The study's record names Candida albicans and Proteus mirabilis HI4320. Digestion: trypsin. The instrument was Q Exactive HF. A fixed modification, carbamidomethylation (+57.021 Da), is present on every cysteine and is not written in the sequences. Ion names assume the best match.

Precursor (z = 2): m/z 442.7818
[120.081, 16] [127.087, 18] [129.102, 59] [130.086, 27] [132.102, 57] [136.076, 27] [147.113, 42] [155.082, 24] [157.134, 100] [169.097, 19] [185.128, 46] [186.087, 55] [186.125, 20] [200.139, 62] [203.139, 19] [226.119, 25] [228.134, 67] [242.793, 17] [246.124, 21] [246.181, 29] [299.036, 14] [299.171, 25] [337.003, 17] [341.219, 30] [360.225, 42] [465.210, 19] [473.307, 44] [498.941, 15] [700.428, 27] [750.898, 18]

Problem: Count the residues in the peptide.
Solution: It contains 8 residues.

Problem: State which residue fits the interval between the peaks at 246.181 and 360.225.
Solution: The gap is 114.044, which matches asparagine (N), residue mass 114.043.

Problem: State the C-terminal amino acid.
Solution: K (lysine).

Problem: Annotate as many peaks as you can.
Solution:
147.113 → y1
246.181 → y2
360.225 → y3
473.307 → y4
700.428 → y6
185.128 → b2
299.171 → b3
129.102 → y1-H2O
130.086 → y1-NH3
157.134 → a2
341.219 → int(NIL)

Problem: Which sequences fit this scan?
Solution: LANILNVK, 99%

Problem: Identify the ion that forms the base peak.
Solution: Identity of m/z 157.134: a2 - the first 2 residues (LA), charge 1+, minus CO.

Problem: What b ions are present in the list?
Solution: b2 and b3.

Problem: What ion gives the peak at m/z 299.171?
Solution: mz=299.171; ion=b3; description=the first 3 residues (LAN), charge 1+

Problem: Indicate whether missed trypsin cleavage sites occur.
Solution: No site was missed.